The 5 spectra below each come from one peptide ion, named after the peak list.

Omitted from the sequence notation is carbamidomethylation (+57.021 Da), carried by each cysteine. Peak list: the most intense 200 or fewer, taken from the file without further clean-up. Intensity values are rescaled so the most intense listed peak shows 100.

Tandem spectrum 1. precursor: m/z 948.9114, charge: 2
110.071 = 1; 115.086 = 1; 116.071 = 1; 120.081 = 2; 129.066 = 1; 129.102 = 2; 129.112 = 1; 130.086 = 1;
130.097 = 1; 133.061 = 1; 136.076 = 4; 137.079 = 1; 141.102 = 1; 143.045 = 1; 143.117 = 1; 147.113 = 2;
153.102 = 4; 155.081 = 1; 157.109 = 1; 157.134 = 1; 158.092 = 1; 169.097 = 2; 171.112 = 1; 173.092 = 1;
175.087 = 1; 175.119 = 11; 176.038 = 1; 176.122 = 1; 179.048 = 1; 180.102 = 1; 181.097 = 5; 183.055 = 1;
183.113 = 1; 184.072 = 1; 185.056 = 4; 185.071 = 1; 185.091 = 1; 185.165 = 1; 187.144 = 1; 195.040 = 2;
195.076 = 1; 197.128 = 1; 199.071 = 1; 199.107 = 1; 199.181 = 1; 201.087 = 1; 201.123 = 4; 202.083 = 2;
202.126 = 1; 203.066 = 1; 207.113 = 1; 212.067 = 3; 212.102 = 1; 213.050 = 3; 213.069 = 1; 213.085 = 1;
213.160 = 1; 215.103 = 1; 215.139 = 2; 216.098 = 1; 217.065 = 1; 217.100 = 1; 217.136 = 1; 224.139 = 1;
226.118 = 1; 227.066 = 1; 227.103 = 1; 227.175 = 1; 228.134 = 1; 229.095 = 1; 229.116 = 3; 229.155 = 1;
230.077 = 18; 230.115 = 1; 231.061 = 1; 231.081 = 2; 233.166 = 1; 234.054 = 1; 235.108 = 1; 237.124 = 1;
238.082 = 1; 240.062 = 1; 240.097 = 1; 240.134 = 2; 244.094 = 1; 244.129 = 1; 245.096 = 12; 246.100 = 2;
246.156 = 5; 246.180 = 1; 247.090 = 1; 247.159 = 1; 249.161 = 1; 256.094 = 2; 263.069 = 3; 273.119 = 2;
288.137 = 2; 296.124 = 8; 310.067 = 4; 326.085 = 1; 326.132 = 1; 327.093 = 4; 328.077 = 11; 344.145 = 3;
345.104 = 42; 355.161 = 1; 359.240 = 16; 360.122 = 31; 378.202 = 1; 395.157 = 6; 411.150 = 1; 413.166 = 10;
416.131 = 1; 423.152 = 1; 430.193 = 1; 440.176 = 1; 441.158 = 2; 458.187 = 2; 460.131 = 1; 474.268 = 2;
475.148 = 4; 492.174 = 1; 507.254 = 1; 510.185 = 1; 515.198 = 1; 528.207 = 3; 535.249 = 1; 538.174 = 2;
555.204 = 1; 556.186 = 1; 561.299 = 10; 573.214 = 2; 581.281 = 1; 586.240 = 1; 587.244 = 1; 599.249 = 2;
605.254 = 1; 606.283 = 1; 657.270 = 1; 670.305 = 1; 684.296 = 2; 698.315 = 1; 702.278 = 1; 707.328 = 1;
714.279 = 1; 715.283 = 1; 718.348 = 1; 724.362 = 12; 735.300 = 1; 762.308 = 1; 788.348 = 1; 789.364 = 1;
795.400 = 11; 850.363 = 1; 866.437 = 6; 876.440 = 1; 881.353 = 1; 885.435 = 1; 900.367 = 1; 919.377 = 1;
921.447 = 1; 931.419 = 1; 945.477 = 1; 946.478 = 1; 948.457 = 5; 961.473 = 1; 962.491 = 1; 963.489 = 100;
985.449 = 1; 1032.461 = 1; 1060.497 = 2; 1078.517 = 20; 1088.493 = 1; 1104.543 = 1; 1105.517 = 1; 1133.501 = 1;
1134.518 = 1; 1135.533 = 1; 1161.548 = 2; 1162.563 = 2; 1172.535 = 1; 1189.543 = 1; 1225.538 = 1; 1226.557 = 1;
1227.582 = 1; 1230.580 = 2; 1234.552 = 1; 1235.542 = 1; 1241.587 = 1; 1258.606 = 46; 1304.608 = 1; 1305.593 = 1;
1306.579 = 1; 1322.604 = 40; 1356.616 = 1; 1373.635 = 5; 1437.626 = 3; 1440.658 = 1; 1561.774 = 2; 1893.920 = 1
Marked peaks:
y1+ +R: 175.119
y2+ +A: 246.156
y3+ +I: 359.240
y4+ +D: 474.268
y5+ +S: 561.299
y6+ +Y: 724.362
y7+ +A: 795.400
y8+ +A: 866.437
y9+ +P: 963.489
y10+ +D: 1078.517
y12+ +PM[+15.9949]: 1322.604
y13+ +D: 1437.626
b2+ +DN: 230.077
b3+ +D: 345.104
b4+ +L: 458.187
b5+ +D: 573.214
y1-H2O+: 157.109
y1-NH3+: 158.092
y9-H2O+: 945.477
y10-H2O+: 1060.497
y11-CH4SO+: 1161.548
y12-CH4SO+: 1258.606
y13-CH4SO+: 1373.635
b2-H2O+: 212.067
b2-NH3+: 213.050
b3-H2O+: 327.093
b3-NH3+: 328.077
b4-H2O+: 440.176
b4-NH3+: 441.158
b5-H2O+: 555.204
b5-NH3+: 556.186
a2+: 202.083
a4+: 430.193
int PA-CO: 141.102
int PA: 169.097
int SD-H2O: 185.056
int DP-CO: 185.091
int DL-CO: 201.123
int SD: 203.066
int AY-CO: 207.113
int DP: 213.085
int PM[+15.9949]-CO: 217.100
int DL: 229.116
int AY: 235.108
int PAA: 240.134
int PM[+15.9949]: 245.096
int M[+15.9949]D: 263.069
int DLD: 344.145
int DPAA: 355.161
int DPM[+15.9949]: 360.122
int DPM[+15.9949]D: 475.148
int PM[+15.9949]DPAA: 599.249
int PAAYSD: 605.254
Imm-R: 129.112
Imm-Y: 136.076
Imm-Y M+1: 137.079
y1+ M+1: 176.122
int DL-CO M+1: 202.126
b2-H2O+ M+1: 213.069
b2+ M+1: 231.081
int PM[+15.9949] M+1: 246.100
y2+ M+1: 247.159
y9-H2O+ M+1: 946.478
Ranking:
#1 DNDLDPM[+15.9949]DPAAYSDIAR isolated at M+2 (confidence 0.98)
Molecular formula: C78H119N21O32S
Bonds covered: 14 of 16
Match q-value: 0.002
Residues the ladder does not order: D1-N2, P6-M7

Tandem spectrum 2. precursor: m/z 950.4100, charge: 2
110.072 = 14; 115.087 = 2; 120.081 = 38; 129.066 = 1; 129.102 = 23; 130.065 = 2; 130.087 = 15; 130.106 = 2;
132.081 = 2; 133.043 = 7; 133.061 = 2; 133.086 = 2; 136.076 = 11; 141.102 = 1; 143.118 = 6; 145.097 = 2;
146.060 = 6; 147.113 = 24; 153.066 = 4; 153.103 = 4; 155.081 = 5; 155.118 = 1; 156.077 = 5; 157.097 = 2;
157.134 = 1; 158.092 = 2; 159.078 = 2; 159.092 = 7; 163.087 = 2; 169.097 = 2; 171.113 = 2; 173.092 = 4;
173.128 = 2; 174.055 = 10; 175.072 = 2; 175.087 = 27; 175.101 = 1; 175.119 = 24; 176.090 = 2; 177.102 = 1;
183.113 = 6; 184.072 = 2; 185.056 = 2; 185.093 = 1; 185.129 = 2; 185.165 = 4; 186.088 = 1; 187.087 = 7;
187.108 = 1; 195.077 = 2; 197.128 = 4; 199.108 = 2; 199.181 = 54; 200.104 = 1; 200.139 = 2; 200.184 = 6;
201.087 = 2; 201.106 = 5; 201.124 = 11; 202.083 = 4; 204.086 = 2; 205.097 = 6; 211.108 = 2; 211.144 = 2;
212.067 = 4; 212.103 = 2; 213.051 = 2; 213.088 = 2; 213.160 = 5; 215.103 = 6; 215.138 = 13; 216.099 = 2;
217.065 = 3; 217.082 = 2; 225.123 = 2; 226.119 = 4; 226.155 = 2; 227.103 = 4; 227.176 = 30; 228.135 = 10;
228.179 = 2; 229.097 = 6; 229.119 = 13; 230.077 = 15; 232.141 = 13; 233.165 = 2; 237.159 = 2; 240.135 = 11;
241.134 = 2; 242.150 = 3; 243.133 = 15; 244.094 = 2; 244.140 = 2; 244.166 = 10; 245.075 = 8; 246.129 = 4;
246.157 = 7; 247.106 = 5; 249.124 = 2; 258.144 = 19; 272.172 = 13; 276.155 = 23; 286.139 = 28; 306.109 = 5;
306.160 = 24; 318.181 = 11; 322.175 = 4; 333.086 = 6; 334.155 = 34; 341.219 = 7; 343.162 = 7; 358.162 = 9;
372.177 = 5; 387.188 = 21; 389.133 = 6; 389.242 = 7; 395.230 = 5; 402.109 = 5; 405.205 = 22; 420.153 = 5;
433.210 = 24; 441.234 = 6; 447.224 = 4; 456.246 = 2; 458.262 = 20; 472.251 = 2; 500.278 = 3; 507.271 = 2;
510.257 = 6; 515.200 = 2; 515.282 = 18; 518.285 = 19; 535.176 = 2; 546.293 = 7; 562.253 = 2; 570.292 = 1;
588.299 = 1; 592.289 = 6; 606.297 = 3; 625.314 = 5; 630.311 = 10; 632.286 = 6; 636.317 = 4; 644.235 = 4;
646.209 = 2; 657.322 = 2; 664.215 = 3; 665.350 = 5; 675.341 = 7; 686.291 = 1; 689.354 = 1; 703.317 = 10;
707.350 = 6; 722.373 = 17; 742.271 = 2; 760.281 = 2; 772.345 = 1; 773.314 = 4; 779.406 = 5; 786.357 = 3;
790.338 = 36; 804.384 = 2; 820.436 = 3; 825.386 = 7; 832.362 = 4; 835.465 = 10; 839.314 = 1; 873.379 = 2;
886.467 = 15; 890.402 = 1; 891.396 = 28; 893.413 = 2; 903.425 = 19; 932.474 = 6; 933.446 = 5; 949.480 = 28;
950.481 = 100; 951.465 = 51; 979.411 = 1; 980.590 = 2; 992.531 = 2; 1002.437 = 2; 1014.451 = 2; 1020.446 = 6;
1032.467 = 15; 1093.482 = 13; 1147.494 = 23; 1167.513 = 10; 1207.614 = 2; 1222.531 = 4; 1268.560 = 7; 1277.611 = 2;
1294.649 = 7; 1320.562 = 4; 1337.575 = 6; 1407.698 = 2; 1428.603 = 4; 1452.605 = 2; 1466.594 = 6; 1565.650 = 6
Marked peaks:
y1+ +K: 147.113
y2+ +P: 244.166
y4+ +NN: 472.251
y5+ +C: 632.286
y6+ +A: 703.317
y7+ +E: 832.362
y10+ +GGF: 1093.482
y11+ +E: 1222.531
y13+ +DE: 1466.594
y14+ +V: 1565.650
b2+ +FW: 334.155
y1-H2O+: 129.102
y1-NH3+: 130.087
y2-H2O+: 226.155
y6-NH3+: 686.291
a2+: 306.160
Imm-F: 120.081
Imm-C(cam): 133.043
Imm-W: 159.092
y1-H2O+ M+1: 130.106
Ranking:
#1 FWVDEEGGFEACNNPK isolated at M+1 (confidence 0.90)
Molecular formula: C84H115N21O28S
Bonds covered: 10 of 15
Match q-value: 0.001
Residues the ladder does not order: F1-W2, D4-E5, G7-F9

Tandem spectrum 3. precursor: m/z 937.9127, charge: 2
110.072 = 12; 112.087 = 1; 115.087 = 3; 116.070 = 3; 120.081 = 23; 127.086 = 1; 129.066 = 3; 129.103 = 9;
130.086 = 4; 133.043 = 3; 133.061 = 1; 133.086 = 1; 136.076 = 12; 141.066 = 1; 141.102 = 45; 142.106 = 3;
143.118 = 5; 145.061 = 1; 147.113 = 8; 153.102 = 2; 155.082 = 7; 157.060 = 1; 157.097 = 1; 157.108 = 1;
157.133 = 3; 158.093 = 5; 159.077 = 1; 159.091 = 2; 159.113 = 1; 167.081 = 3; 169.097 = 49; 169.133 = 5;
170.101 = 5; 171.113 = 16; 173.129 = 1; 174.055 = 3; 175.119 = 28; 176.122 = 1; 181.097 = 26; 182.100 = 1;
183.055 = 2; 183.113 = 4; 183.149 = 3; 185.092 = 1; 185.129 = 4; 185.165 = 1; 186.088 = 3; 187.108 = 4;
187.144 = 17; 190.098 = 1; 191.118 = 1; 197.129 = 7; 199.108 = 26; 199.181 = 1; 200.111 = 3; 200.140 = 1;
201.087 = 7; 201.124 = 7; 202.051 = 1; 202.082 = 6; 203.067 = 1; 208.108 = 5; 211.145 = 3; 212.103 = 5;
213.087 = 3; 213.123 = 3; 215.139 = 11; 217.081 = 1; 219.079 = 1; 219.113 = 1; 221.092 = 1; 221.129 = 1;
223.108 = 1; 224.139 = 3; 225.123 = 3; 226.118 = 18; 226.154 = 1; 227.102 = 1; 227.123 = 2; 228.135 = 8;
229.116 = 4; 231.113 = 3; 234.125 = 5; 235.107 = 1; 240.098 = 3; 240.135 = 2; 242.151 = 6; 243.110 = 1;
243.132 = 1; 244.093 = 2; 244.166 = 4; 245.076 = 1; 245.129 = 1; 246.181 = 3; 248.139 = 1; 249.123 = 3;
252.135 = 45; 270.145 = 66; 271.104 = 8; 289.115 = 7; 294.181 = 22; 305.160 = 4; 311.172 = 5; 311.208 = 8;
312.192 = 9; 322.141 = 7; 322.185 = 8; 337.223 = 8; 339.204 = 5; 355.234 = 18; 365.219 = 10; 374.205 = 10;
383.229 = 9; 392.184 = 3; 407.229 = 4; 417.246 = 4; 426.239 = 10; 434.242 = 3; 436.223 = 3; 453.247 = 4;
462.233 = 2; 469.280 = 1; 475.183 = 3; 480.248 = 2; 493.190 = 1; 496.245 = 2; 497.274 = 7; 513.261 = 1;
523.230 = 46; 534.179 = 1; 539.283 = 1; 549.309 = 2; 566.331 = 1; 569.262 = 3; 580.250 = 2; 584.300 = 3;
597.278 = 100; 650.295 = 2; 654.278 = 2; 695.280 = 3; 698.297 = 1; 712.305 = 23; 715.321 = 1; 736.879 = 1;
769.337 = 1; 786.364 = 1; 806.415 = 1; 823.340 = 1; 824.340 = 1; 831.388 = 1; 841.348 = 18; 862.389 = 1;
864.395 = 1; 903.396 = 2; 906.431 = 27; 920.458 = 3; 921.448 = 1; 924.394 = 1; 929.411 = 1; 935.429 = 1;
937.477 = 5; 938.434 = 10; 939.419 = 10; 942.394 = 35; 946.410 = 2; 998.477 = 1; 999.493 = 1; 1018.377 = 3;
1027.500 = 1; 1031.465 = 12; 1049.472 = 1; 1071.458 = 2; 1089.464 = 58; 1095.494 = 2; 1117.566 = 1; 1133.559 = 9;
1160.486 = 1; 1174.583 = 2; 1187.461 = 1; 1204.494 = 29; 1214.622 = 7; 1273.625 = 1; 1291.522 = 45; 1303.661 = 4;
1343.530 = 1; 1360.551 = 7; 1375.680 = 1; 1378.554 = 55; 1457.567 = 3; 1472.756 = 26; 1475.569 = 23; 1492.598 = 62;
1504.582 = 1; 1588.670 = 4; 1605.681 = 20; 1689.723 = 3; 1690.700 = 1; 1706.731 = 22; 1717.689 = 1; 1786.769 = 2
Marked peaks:
y1+ +R: 175.119
y2+ +F: 322.185
y4+ +GW[+31.9898]: 597.278
y5+ +D: 712.305
y6+ +E: 841.348
y7+ +T: 942.394
y8+ +F: 1089.464
y9+ +D: 1204.494
y10+ +S: 1291.522
y11+ +S: 1378.554
y12+ +N: 1492.598
y13+ +L: 1605.681
y14+ +T: 1706.731
b2+ +AP: 169.097
b3+ +T: 270.145
b4+ +L: 383.229
b5+ +N: 497.274
b6+ +S: 584.300
b8+ +SD: 786.364
y1-H2O+: 157.108
y1-NH3+: 158.093
y2-NH3+: 305.160
y3-NH3+: 523.230
y4-NH3+: 580.250
y5-NH3+: 695.280
y6-H2O+: 823.340
y8-H2O+: 1071.458
y9-NH3+: 1187.461
y11-H2O+: 1360.551
y12-NH3+: 1475.569
y15-NH3+: 1786.769
b3-H2O+: 252.135
b4-H2O+: 365.219
b5-NH3+: 480.248
b8-NH3+: 769.337
a2+: 141.102
a3+: 242.151
a4+: 355.234
a5+: 469.280
int PT-CO: 171.113
int PT-H2O: 181.097
int TL-CO: 187.144
int TL-H2O: 197.129
int PT: 199.108
int LN-CO: 200.140
int NS: 202.082
int SD: 203.067
int TL: 215.139
int ED-CO: 217.081
int FT-CO: 221.129
int LN: 228.135
int FT-H2O: 231.113
int ED: 245.076
int FT: 249.123
int NSS-H2O: 271.104
int NSS: 289.115
int PTL-H2O: 294.181
int PTL: 312.192
int DFTE: 493.190
Imm-R-NH3: 112.087
Imm-F: 120.081
Imm-W: 159.091
a2+ M+1: 142.106
b2+ M+1: 170.101
y1+ M+1: 176.122
int PT-H2O M+1: 182.100
int PT M+1: 200.111
Ranking:
#1 APTLNSSDFTEDGW[+31.9898]FR (confidence 0.90)
Molecular formula: C82H115N21O30
Mass error: -0.5 ppm
Bonds covered: 13 of 15
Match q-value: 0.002
Residues the ladder does not order: A1-P2, G13-W14

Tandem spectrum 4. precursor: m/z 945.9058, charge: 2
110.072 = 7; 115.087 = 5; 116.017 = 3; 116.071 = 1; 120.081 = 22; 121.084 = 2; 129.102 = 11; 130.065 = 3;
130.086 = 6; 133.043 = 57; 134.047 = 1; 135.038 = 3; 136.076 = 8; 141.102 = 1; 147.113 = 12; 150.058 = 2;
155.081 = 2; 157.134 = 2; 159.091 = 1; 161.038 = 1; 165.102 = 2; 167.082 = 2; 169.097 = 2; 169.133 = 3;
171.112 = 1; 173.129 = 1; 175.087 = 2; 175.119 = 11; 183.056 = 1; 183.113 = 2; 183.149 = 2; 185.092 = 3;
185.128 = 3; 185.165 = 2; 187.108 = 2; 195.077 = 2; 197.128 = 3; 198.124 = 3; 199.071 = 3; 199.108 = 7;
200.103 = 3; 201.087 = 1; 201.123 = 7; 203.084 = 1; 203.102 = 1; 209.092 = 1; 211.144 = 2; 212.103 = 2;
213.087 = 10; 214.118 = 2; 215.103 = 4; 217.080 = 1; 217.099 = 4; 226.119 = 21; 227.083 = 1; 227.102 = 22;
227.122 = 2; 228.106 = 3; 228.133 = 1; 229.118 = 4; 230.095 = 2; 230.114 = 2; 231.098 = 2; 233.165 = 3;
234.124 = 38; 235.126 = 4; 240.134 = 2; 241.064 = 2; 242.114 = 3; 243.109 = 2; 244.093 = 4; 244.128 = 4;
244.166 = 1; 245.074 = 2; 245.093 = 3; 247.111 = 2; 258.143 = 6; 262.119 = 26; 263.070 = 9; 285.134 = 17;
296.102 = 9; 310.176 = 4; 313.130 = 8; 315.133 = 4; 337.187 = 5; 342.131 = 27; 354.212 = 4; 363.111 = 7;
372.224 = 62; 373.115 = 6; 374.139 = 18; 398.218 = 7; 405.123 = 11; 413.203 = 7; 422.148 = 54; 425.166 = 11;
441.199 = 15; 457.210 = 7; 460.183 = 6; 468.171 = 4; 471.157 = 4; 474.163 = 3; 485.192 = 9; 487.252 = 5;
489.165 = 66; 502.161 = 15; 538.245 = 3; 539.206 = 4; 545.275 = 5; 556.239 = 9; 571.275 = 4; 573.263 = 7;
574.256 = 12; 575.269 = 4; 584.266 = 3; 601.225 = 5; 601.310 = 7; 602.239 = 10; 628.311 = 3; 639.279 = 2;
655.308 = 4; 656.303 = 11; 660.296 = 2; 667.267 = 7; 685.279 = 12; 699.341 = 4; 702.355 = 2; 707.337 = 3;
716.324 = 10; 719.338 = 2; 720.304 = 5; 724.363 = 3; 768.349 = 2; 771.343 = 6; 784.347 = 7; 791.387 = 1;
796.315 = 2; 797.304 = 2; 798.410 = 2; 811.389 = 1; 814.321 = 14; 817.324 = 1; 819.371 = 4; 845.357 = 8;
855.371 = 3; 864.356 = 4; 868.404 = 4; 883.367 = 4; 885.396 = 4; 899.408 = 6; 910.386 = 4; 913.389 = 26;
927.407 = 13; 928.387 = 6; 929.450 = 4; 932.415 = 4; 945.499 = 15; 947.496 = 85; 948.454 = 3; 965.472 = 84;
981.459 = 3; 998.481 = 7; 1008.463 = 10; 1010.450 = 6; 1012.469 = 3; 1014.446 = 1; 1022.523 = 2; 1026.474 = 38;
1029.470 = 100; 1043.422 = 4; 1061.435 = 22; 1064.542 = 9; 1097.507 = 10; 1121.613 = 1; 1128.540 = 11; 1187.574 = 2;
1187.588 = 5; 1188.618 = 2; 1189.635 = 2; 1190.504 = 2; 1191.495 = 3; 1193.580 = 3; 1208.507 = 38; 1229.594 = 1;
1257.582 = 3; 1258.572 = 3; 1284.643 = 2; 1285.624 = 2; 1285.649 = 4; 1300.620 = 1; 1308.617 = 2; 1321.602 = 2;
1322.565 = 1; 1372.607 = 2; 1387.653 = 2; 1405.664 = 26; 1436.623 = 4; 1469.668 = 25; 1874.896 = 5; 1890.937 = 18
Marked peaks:
y1+ +K: 147.113
y2+ +Y: 310.176
y3+ +M[+15.9949]: 457.210
y7+: 932.415
y8+ +P: 1029.470
y9+ +V: 1128.540
y10+ +E: 1257.582
y11+ +D: 1372.607
y12+ +P: 1469.668
b2+ +NF: 262.119
b3+ +C: 422.148
y1-H2O+: 129.102
y1-NH3+: 130.086
y5-CH4SO+: 724.363
y5-NH3+: 771.343
y8-CH4SO+: 965.472
y9-CH4SO+: 1064.542
y10-CH4SO+: 1193.580
y11-CH4SO+: 1308.617
y12-CH4SO+: 1405.664
b3-NH3+: 405.123
a2+: 234.124
int PGS: 242.114
int PDE: 342.131
int CPD: 373.115
int PDEV: 441.199
int PGSW[+31.9898]: 460.183
int CPDE: 502.161
int PGSW[+31.9898]L: 573.263
int PGSW[+31.9898]LM[+15.9949]: 720.304
Imm-F: 120.081
Imm-C(cam): 133.043
Imm-Y: 136.076
Imm-W: 159.091
Imm-F M+1: 121.084
Imm-C(cam) M+1: 134.047
a2+ M+1: 235.126
Ranking:
#1 NFCPDEVPGSW[+31.9898]LM[+15.9949]YK (confidence 0.85)
#2 another sequence or form (confidence 0.15)
Molecular formula: C84H119N19O27S2
Mass error: +0.3 ppm
Bonds covered: 10 of 14
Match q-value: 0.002
Residues the ladder does not order: N1-F2, G9-L12

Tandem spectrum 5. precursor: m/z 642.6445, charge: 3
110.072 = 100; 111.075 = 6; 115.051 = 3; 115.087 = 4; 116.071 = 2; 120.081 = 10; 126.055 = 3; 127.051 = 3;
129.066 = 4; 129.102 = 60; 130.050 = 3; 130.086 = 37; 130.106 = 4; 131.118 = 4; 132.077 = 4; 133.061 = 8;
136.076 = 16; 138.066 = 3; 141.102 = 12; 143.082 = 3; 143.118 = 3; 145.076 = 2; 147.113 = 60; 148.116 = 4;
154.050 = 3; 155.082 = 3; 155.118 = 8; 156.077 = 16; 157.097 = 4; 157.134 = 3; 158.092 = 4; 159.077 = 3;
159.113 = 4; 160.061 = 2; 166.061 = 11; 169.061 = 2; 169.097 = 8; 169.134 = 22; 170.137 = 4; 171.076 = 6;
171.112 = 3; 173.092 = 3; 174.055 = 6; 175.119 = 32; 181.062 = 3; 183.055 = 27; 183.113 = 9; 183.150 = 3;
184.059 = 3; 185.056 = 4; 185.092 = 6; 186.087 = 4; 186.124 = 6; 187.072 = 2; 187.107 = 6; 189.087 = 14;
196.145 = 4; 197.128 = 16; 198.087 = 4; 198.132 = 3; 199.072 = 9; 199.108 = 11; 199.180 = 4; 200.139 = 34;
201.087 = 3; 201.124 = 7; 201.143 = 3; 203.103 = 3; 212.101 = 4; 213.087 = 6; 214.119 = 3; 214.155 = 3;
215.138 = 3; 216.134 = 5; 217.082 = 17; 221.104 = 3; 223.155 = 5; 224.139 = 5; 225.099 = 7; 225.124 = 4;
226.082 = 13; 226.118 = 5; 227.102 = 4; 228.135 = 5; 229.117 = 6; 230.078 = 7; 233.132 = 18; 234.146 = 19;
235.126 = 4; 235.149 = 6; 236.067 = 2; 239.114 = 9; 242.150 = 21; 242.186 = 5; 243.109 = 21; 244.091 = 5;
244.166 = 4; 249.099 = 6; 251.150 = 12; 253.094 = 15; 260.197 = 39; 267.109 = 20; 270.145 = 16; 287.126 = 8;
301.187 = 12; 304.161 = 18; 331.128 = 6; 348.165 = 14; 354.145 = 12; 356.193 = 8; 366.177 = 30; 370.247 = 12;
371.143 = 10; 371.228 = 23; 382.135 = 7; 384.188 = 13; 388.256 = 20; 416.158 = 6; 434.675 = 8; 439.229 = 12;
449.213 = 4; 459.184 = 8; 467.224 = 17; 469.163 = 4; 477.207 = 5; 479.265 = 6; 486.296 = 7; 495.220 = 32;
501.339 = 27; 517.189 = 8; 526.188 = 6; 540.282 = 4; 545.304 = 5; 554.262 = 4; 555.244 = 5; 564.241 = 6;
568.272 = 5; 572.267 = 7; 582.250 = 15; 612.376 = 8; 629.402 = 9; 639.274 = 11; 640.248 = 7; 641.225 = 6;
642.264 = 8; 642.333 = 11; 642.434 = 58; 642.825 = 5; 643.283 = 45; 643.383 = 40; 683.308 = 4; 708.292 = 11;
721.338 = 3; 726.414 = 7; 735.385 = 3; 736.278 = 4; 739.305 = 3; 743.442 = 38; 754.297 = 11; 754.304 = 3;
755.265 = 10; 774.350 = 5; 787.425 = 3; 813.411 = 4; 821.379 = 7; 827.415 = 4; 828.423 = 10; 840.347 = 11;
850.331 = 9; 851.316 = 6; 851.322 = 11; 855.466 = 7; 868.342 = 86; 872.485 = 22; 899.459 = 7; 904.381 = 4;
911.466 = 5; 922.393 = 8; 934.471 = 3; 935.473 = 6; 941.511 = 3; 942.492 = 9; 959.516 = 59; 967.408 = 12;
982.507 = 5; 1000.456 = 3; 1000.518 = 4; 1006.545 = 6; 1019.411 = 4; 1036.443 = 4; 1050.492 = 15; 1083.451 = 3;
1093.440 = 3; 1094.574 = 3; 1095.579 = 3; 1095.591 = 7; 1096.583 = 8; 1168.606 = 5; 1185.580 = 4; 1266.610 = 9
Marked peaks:
y1+ +K: 147.113
y2+ +L: 260.197
y3+ +Q: 388.256
y4+ +L: 501.339
y5+ +Q: 629.402
y6+ +N: 743.442
y7+ +E: 872.485
y8+ +S: 959.516
b2+ +ID: 229.117
b3+ +H: 366.177
b4+ +E: 495.220
b5+ +S: 582.250
b6+ +G: 639.274
b7+ +N[+0.9840]: 754.297
b8+ +N: 868.342
b8++: 434.675
b9+ +V: 967.408
y1-H2O+: 129.102
y1-NH3+: 130.086
y2-H2O+: 242.186
y3-H2O+: 370.247
y3-NH3+: 371.228
y5-NH3+: 612.376
y6-NH3+: 726.414
y8-H2O+: 941.511
y8-NH3+: 942.492
b3-H2O+: 348.165
b4-H2O+: 477.207
b5-H2O+: 564.241
b8-H2O+: 850.331
b8-NH3+: 851.316
a2+: 201.124
a4+: 467.224
a8+: 840.347
int VS-CO: 159.113
int VS-H2O: 169.097
int NV-CO: 186.124
int VS: 187.107
int ES-CO: 189.087
int ES-H2O: 199.072
int NV: 214.119
int QL-CO: 214.155
int ES: 217.082
int DH-CO: 225.099
int EN-H2O: 226.082
int N[+0.9840]N: 230.078
int HE-CO: 239.114
int QL: 242.150
int NQ: 243.109
int EN: 244.091
int HE-H2O: 249.099
int DH: 253.094
int HE: 267.109
int SEN: 331.128
int NQL: 356.193
int DHE: 382.135
int SENQ: 459.184
Imm-H: 110.072
Imm-H M+1: 111.075
y1-H2O+ M+1: 130.106
y1+ M+1: 148.116
Ranking:
#1 IDHESGN[+0.9840]NVSENQLQLK (confidence 0.85)
#2 IDHESGNN[+0.9840]VSENQLQLK (confidence 0.15)
Molecular formula: C79H128N24O32
Mass error: -0.5 ppm
Bonds covered: 15 of 16
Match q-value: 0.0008
Residues the ladder does not order: I1-D2

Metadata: Organisms in this study: Spodoptera frugiperda and Trichoplusia ni. Protein cleavage by trypsin. Peaks come from MaxQuant's processed lists, in which most multiply charged fragments are given as 1+.